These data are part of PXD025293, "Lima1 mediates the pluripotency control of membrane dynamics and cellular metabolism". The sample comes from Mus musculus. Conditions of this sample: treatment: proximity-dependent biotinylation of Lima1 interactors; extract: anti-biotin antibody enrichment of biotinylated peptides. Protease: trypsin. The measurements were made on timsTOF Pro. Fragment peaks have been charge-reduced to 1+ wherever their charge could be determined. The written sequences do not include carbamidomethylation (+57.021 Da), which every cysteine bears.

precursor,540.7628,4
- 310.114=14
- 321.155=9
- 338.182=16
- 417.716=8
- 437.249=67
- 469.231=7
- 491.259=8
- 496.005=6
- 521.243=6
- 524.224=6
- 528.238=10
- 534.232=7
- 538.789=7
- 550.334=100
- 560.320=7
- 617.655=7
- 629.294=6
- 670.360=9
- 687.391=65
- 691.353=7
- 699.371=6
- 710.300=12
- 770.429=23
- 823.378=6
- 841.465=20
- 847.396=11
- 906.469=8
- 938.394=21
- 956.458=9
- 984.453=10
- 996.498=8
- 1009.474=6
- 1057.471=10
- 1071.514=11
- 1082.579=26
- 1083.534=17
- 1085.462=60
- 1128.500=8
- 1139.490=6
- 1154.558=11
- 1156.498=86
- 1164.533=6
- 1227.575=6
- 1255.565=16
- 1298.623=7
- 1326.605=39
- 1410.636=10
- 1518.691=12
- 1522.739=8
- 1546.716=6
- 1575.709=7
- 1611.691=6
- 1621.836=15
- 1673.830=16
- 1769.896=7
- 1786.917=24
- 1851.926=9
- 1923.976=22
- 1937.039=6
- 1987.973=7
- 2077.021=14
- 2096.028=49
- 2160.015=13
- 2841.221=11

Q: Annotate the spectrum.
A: 338.182: y2 +YR; 437.249: y3 +V; 550.334: y4 +L; 687.391: y5 +H; 417.716: y6++ +M[Oxidation]; 1987.973: y16; 310.114: b3 +DGH; 938.394: b8; 1085.462: b9 +F; 1156.498: b10 +A; 1255.565: b11 +V; 1326.605: b12 +A; 321.155: y2-NH3; 670.360: y5-NH3; 770.429: y6-CH4SO; 841.465: y7-CH4SO; 1673.830: y14-CH4SO; 1786.917: y15-CH4SO; 1923.976: y16-CH4SO; 534.232: b9-H2O++; 984.453: b17-H2O++; 1057.471: a9; 1128.500: a10; 1227.575: a11; 2160.015: parent

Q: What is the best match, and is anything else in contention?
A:
- DGHLDRDEFAVAM[Oxidation]HLVYR (99%)

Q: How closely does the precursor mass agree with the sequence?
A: Theoretical m/z 540.7627; mass error +0.1 ppm.

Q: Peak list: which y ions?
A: y2, y3, y4, y5, y6 and y16.

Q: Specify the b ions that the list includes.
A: b3, b8, b9, b10, b11 and b12.

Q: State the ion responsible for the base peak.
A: The ion observed at m/z 550.334 is y4. It represents the last 4 residues (LVYR), charge 1+.